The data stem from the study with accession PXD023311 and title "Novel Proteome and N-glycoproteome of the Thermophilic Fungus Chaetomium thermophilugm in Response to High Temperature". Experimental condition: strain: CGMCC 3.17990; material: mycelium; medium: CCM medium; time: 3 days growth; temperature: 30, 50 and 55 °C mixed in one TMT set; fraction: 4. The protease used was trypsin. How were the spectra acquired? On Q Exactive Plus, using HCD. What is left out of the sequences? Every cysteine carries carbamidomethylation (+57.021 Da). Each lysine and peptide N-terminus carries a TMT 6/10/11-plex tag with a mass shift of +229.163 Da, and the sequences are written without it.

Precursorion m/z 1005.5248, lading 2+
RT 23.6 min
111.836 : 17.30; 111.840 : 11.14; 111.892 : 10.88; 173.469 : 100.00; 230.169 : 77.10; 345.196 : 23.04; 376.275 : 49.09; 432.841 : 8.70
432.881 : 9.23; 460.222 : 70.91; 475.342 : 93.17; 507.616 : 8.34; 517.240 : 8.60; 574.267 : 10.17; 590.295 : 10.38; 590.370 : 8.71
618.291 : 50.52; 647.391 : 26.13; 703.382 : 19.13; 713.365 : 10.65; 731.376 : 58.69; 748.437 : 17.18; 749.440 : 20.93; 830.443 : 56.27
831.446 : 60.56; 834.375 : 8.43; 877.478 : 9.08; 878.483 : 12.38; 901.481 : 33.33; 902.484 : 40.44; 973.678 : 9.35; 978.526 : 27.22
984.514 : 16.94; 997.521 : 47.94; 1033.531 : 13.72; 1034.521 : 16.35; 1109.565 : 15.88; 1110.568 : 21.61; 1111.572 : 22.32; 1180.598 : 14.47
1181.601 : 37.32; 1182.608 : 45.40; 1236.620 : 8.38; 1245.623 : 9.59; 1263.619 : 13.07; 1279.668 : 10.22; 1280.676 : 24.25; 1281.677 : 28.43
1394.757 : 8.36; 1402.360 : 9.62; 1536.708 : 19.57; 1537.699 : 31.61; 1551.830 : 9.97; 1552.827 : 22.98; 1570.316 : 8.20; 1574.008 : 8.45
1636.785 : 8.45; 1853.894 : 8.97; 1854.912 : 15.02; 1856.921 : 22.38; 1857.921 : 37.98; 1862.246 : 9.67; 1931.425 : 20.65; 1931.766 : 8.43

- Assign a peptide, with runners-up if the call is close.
  DDGTIVAMTETGDVK (high)

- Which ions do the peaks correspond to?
  y2 = 475.342; tag ion = 230.169; b2 = 460.222; b5 = 731.376; b6 = 830.443; b4 = 618.291; y1 = 376.275; b7 = 901.481; y7 = 978.526; y4 = 647.391; b1 = 345.196; y8 2nd isotope = 1111.572; y8 isotope = 1110.568; a5 = 703.382; y5 = 748.437; y8 = 1109.565; y9 = 1180.598; b5-H2O = 713.365; a4 = 590.295; y10 = 1279.668; y6 = 877.478; y3 = 590.370; b3 = 517.240

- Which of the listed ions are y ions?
  y1, y2, y3, y4, y5, y6, y7, y8, y9 and y10.

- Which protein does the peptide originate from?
  Putative woronin body protein (CTHT_0014000, G0S1L2, Chaetomium thermophilum), residues 463 to 477.

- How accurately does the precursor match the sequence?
  Referenced to the computed m/z of 1005.5269, the error is -2.1 ppm.

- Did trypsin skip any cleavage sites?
  No, none.